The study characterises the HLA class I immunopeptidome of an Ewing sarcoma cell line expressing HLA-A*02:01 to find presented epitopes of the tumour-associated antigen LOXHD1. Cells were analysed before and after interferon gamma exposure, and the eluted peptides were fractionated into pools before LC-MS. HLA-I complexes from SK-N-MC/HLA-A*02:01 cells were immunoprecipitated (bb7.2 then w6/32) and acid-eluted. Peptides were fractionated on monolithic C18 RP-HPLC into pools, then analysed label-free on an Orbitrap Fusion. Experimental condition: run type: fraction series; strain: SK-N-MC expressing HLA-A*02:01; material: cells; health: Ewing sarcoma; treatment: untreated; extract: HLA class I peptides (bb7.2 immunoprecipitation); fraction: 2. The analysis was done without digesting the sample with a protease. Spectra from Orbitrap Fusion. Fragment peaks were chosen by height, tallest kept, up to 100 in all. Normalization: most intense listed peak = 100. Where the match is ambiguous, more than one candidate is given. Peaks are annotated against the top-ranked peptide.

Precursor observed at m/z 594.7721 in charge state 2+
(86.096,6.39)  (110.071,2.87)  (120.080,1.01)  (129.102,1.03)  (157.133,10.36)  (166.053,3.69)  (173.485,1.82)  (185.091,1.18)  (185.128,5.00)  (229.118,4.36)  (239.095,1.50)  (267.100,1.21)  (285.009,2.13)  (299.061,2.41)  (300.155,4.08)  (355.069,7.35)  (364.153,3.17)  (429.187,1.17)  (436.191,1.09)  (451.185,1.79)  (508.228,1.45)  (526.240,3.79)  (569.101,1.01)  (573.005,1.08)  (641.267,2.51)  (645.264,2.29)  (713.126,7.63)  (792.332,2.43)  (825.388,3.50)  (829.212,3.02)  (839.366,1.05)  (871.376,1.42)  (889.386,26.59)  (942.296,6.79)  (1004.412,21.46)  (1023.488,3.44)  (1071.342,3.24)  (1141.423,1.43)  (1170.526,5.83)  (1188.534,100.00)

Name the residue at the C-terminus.
M, methionine.

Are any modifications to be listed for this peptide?
Yes. Mods: oxidation on M11.

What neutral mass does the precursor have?
1187.530 Da = 2 × (m/z − 1.00728).

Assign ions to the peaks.
166.053,y1 +M(+15.99)
267.100,y2 +T
364.153,y3 +P
451.185,y4 +S
645.264,y6 +GH
792.332,y7 +F
889.386,y8 +P
1004.412,y9 +D
185.128,b2 +AI
300.155,b3 +D
825.388,b8
1023.488,b10 +PT
871.376,y8-H2O
436.191,y8-H2O++
157.133,a2
1188.534,parent
429.187,internal FGHS
526.240,internal PFGHS
86.096,imm. L/I
110.071,imm. H
120.080,imm. F

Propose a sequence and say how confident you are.
AIDPFGHSPTM(+15.99), 99%